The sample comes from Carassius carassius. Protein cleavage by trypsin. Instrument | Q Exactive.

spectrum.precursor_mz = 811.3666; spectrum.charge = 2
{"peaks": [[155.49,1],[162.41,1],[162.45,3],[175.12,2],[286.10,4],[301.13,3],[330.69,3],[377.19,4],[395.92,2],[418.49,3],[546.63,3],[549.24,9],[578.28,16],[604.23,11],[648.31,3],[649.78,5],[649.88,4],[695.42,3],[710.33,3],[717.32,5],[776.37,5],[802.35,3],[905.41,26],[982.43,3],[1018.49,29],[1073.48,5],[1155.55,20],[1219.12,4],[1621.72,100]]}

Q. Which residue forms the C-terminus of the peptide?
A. The residue is arginine (R).

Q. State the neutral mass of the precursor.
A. The m/z less the proton mass (1.00728), all multiplied by 2, is 1620.719 Da.

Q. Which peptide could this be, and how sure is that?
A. DSTYHLEQVGDAMR
P(correct): 99%

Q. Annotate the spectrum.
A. 175.12 -> y(1), 286.10 -> b(3)-H2O, 301.13 -> internal YH, 377.19 -> y(3), 549.24 -> y(5), 578.28 -> y(10)²⁺, 604.23 -> b(5), 648.31 -> y(6), 649.78 -> b(12)-H2O²⁺, 710.33 -> y(12)²⁺, 717.32 -> b(6), 776.37 -> y(7), 802.35 -> precursor-H2O²⁺, 905.41 -> y(8), 1018.49 -> y(9), 1073.48 -> b(9), 1155.55 -> y(10), 1621.72 -> precursor

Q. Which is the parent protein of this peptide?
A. Synaptic vesicle membrane protein VAT-1 homolog (vat1, A0A6P6JXC7, Carassius auratus), residues 380 to 393 (shared; other genes: 1).

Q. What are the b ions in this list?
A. b5, b6 and b9.

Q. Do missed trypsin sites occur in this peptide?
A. No.

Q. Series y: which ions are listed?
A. y1, y3, y5, y6, y7, y8, y9, y10 and y12.